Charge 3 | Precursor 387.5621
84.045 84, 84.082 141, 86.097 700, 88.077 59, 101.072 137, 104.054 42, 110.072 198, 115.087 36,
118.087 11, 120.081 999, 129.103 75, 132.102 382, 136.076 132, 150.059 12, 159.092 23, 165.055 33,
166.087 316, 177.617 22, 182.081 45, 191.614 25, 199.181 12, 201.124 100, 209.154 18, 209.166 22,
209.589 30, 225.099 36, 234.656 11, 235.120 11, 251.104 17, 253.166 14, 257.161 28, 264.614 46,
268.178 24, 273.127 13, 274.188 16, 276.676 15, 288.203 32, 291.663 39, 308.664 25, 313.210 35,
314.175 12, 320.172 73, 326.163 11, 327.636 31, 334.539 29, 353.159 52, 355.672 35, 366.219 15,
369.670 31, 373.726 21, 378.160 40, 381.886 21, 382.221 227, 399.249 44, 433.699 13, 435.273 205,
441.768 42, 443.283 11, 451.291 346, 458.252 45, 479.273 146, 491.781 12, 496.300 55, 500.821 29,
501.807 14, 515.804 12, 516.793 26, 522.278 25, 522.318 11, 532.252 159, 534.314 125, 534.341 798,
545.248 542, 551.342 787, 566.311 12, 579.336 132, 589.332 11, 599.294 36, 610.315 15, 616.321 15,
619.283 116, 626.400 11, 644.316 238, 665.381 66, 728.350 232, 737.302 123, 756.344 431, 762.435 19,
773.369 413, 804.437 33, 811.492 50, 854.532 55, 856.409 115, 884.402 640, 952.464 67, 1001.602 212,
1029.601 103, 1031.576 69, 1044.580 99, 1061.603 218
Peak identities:
y1: 118.087
y2: 274.188
y4: 534.341
y5: 665.381
y6: 762.435
y8^2: 516.793
b3: 399.249
b4: 496.300
b5^2: 314.175
y2-NH3: 257.161
b2-NH3: 268.178
b3-NH3: 382.221
b3-NH3^2: 191.614
b4-NH3: 479.273
b5-NH3: 610.315
prec-NH3^3: 381.886
imm(K-NH3): 84.082
imm(L/I): 86.097
imm(M): 104.054
imm(F): 120.081
Leading candidate: KRNPMFIRV
Probability: 0.99
Modified residues: none; Calculated monoisotopic mass: 1159.6648 Da; Error: -0.3 ppm; Share of listed intensity explained: 29%; Cleavages seen: 6 of 8; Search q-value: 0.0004; From protein: Lethal(3)malignant brain tumor-like protein 3 (L3MBTL3, Q96JM7); Position in protein: 486-494; Species: Homo sapiens; Precursor neutral mass: 1159.664 Da

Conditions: Organism: Homo sapiens. Recorded for this sample: material: lung tumor tissue; clinical group: non-small cell lung carcinoma; extract: MHC class I immunoprecipitation (W6/32), eluted peptides. The spectra come from peptides that were not subjected to protease digestion. Data acquired on orbitrap.